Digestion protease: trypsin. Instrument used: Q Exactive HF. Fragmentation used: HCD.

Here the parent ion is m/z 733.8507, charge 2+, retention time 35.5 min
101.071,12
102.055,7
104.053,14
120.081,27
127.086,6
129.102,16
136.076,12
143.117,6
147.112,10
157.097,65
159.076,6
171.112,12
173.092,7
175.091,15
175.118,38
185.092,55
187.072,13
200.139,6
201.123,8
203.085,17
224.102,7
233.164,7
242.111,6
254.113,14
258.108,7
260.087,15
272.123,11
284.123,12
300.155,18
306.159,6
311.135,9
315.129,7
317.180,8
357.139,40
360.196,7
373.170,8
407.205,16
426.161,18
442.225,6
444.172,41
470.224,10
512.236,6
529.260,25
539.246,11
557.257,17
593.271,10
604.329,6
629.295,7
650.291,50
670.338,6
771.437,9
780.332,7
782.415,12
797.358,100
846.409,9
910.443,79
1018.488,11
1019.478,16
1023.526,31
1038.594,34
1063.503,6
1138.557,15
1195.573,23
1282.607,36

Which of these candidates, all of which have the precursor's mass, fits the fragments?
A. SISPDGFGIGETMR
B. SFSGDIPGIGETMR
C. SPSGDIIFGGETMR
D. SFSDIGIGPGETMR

Answer: C, SPSGDIIFGGETMR.

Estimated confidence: firm
Fragment matches: 175.118: y1 +R, 306.159: y2 +M, 407.205: y3 +T, 593.271: y5 +GE, 650.291: y6 +G, 797.358: y7 +F, 910.443: y8 +I, 1023.526: y9 +I, 1138.557: y10 +D, 1195.573: y11 +G, 1282.607: y12 +S, 185.092: b2 +SP, 272.123: b3 +S, 444.172: b5 +GD, 557.257: b6 +I, 670.338: b7 +I, 780.332: y7-NH3, 254.113: b3-H2O, 311.135: b4-H2O, 426.161: b5-H2O, 539.246: b6-H2O, 157.097: a2, 529.260: a6, 159.076: internal GE-CO, 187.072: internal GE, 224.102: internal PSG-H2O, 242.111: internal PSG, 260.087: internal SGD, 357.139: internal PSGD, 373.170: internal SGDI, 470.224: internal PSGDI, 102.055: E immonium, 104.053: M immonium, 120.081: F immonium